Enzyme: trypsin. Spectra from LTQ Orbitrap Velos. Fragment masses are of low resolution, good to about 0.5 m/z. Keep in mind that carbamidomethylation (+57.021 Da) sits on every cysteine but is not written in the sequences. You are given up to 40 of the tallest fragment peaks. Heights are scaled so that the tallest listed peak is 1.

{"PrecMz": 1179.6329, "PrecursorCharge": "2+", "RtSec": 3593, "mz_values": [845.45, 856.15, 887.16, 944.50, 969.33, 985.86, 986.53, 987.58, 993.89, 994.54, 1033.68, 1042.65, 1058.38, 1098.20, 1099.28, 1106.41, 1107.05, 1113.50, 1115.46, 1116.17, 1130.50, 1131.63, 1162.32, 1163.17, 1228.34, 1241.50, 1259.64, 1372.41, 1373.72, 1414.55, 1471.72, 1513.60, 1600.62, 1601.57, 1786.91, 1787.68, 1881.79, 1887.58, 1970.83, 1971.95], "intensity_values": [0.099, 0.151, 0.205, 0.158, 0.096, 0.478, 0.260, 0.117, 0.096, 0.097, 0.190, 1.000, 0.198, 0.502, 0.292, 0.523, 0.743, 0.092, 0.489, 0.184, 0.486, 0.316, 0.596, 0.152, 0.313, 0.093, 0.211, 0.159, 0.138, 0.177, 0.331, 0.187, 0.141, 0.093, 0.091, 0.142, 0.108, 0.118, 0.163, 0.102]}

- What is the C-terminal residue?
  K, lysine.

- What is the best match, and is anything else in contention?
  NKEVTWEVLEGEVEKEALKK, high, 98%

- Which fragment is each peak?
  {"y7": 845.45, "b7": 887.16, "y8": 944.50, "b8-NH3": 969.33, "b17 2+": 985.86, "b8": 986.53, "b8 M+1": 987.58, "y17 2+": 993.89, "b18 2+": 1042.65, "y18 2+": 1058.38, "b19 2+": 1106.41, "y10-NH3 or y19-H2O 2+": 1113.50, "y10": 1130.50, "y10 M+1": 1131.63, "b10": 1228.34, "y11-H2O": 1241.50, "y11": 1259.64, "y12": 1372.41, "b12": 1414.55, "y13": 1471.72, "b13": 1513.60, "y14": 1600.62, "y14 M+1": 1601.57, "y15": 1786.91, "b16-H2O": 1881.79, "b17": 1970.83, "b17 M+1": 1971.95}

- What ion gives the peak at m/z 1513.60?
  You are looking at b13 at m/z 1513.60, which corresponds to the first 13 residues (NKEVTWEVLEGEV), charge 1+.

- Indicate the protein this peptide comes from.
  Lupus La protein (SSB, P05455), residues 298 to 317.

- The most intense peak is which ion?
  m/z 1042.65 is identified as b18 2+, representing the first 18 residues (NKEVTWEVLEGEVEKEAL), charge 2+.

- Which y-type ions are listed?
  y7, y8, y10, y11, y12, y13, y14, y15, y17 and y18.